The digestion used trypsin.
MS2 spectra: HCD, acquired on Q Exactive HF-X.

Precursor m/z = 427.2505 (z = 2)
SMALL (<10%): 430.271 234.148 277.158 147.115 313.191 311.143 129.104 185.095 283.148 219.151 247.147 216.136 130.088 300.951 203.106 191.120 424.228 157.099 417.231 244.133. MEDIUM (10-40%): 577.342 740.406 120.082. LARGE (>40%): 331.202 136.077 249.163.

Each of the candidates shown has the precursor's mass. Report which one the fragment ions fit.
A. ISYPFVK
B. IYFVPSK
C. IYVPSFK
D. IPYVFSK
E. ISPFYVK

Which one? B, IYFVPSK.

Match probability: 99%
Annotation:
147.115,y1
234.148,y2
331.202,y3
430.271,y4
577.342,y5
740.406,y6
277.158,b2
424.228,b3
129.104,y1-H2O
130.088,y1-NH3
216.136,y2-H2O
313.191,y3-H2O
249.163,a2
157.099,int(PS-CO)
185.095,int(PS)
219.151,int(FV-CO)
247.147,int(FV)
283.148,int(YF-CO)
311.143,int(YF)
120.082,imm(F)
136.077,imm(Y)